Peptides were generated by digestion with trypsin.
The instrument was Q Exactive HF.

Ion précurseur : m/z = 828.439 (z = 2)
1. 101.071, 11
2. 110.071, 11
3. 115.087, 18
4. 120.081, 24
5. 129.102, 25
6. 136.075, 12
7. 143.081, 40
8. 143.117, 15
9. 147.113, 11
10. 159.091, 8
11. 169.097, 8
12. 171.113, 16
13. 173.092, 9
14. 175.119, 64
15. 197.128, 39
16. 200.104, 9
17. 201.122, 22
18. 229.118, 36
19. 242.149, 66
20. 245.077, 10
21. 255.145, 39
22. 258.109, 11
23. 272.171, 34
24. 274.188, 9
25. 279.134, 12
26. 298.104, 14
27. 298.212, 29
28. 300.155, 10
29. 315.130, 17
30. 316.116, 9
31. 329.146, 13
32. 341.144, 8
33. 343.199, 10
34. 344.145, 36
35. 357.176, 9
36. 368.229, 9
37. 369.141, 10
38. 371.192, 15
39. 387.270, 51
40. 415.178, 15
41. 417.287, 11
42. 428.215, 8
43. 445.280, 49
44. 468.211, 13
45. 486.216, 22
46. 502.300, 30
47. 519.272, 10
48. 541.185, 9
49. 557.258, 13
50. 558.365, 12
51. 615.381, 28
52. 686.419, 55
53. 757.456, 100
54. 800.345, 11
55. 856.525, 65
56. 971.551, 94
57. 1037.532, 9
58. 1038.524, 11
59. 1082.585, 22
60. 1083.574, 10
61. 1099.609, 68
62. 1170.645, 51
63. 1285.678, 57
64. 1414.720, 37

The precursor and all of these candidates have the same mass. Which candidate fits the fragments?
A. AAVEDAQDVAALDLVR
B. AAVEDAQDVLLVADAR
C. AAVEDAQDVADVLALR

Answer: A (AAVEDAQDVAALDLVR). Matched fragment ions of the b and y series: 19 for A, 14 for B and 15 for C.

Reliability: probable
Explained peaks: 101.071 [imm(Q)]; 115.087 [a2]; 143.081 [b2]; 143.117 [internal AV-CO]; 171.113 [internal AV]; 175.119 [y1]; 200.104 [internal AQ]; 201.122 [internal VE-CO]; 229.118 [internal VE]; 242.149 [b3]; 245.077 [internal ED]; 274.188 [y2]; 298.104 [internal EDA-H2O]; 300.155 [internal AVE]; 315.130 [internal DAQ]; 316.116 [internal EDA]; 343.199 [a4]; 344.145 [internal VED]; 357.176 [internal DVAA]; 371.192 [b4]; 387.270 [y3]; 415.178 [internal AVED]; 468.211 [b5-H2O]; 486.216 [b5]; 502.300 [y4]; 557.258 [b6]; 615.381 [y5]; 686.419 [y6]; 757.456 [y7]; 800.345 [b8]; 856.525 [y8]; 971.551 [y9]; 1082.585 [y10-NH3]; 1099.609 [y10]; 1170.645 [y11]; 1285.678 [y12]; 1414.720 [y13]